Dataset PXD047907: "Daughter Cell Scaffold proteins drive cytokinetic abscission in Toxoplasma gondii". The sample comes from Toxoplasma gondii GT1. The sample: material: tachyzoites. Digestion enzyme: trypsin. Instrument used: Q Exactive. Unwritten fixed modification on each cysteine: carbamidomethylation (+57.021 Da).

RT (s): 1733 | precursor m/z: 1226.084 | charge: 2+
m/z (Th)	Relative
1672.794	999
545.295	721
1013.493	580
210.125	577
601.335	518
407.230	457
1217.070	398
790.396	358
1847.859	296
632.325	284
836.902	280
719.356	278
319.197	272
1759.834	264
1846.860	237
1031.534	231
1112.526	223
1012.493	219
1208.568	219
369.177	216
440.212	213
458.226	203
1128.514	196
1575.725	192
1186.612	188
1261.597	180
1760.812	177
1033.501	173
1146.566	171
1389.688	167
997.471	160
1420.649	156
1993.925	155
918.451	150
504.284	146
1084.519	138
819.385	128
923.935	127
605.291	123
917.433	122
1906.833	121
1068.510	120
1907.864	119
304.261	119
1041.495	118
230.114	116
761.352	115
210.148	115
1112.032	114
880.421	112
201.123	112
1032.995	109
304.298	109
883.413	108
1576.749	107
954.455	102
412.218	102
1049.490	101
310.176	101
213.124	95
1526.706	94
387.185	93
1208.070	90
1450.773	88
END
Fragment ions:
mz,ion
1672.794,y16
545.295,y5
1217.070,precursor-H2O^2+
790.396,y8
1847.859,y18 isotope
632.325,y6
836.902,y16^2+
719.356,y7
319.197,y3
1759.834,y17
1846.860,y18
1031.534,y10
1112.526,y22^2+ isotope
369.177,b4-H2O
440.212,b5-H2O
458.226,b5
1575.725,y15
1261.597,y12
1033.501,y20^2+ isotope
1146.566,y11
1389.688,y13
997.471,y19^2+
1993.925,y19
918.451,y9
923.935,y18^2+
605.291,b6
1906.833,b19
1068.510,y21^2+
230.114,internal SAA
761.352,b8-H2O
1112.032,y22^2+
880.421,y17^2+
201.123,a2
1032.995,y20^2+
412.218,internal PGEK
387.185,b4
Possible peptides:
* EVSAAFSSPGEKDDLQASSPETAK - 99%
Chemical formula: C103H163N27O42
Matched intensity: 61%
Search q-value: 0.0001
Measured neutral mass: 2450.153 Da
Stretches of unproven order: E1-V2, G10-E11, P20-E21, T22-K24